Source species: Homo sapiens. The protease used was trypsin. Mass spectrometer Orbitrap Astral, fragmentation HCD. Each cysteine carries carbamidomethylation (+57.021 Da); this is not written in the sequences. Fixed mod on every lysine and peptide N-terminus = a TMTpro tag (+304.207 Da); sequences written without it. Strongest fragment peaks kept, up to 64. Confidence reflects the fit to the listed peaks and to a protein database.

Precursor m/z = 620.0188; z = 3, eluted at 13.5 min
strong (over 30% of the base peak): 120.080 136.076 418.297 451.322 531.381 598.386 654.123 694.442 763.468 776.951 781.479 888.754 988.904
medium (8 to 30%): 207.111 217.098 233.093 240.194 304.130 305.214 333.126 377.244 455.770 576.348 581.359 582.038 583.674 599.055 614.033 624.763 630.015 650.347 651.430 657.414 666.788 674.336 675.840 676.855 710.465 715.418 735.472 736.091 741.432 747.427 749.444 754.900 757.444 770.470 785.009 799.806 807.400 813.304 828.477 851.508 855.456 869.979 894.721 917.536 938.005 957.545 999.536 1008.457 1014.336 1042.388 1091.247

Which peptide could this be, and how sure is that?
ILYSFCTAFK (99%)

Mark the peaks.
- F immonium, 120.080
- Y immonium, 136.076
- tag ion, 305.214
- b1, 418.297
- y1, 451.322
- b2, 531.381
- y2-NH3, 581.359
- y2, 598.386
- b3, 694.442
- b4-H2O, 763.468
- y4, 770.470
- b4, 781.479

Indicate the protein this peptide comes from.
Rab GTPase-activating protein 1-like (RABGAP1L, Q5R372), residues 243 to 252.